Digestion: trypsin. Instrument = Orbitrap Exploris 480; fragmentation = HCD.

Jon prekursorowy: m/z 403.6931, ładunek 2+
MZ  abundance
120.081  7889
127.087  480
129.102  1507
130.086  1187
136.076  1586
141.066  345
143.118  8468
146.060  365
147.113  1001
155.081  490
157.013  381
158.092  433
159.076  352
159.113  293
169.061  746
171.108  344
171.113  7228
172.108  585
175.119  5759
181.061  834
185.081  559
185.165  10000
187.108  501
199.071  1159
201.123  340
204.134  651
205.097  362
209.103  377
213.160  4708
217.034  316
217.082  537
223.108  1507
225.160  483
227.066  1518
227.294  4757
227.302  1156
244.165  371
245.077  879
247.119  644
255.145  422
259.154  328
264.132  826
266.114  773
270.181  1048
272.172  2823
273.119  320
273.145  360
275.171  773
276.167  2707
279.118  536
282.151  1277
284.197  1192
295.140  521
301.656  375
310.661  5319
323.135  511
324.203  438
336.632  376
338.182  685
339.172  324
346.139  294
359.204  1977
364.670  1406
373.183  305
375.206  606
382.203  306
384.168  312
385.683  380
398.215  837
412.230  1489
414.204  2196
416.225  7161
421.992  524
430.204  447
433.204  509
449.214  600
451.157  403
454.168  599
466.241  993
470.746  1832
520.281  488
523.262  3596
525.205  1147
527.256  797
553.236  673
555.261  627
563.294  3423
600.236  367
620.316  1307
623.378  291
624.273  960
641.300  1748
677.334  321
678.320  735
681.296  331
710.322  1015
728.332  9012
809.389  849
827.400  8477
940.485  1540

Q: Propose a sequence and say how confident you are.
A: EGPGW[Trp->Kynurenin]TR
P(correct): 0.90
Next best: n/a

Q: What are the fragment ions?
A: 158.09 -> y1-NH3 | 159.08 -> a2 | 169.06 -> b2-H2O | 175.12 -> y1 | 266.11 -> b3-H2O | 276.17 -> y2 | 301.66 -> y5-H2O++ | 310.66 -> y5++ | 323.14 -> b4-H2O | 339.17 -> y6++ | 449.21 -> y3-NH3 | 466.24 -> y3 | 523.26 -> y4 | 620.32 -> y5 | 677.33 -> y6

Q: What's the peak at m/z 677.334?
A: Assignment for m/z 677.334: y6, i.e. the last 6 residues (GPGWTR), charge 1+.

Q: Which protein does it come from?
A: MAM domain-containing protein 2 (MAMDC2, Q7Z304), residues 356 to 362.